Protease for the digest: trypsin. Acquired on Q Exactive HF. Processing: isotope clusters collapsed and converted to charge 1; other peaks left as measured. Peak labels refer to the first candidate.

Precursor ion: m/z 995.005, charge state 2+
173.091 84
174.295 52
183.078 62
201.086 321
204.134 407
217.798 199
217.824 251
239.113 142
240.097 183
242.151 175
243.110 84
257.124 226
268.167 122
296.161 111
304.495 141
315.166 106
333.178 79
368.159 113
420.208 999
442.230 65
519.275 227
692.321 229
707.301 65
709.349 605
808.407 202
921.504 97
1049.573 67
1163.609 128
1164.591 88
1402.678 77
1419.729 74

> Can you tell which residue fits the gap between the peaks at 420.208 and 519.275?
Gap: 99.067 | Match: valine (V) | Residue mass: 99.068

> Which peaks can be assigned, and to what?
a2: 173.091
b2-H2O: 183.078
b2: 201.086
y2: 204.134
internal-IQ: 242.151
internal-QN: 243.110
internal-QQ: 257.124
b3-H2O: 296.161
y3-H2O: 315.166
y3: 333.178
y4: 420.208
b4: 442.230
y5: 519.275
y6-NH3: 692.321
y6: 709.349
y7: 808.407
y8: 921.504
y9: 1049.573
y10: 1163.609
y12-NH3: 1402.678
y12: 1419.729

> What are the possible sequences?
1) EAIQQQQNQLVW(kyn)VSEGK: 90%

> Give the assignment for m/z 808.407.
You are looking at y7 at m/z 808.407, which corresponds to the last 7 residues (VWVSEGK), charge 1+.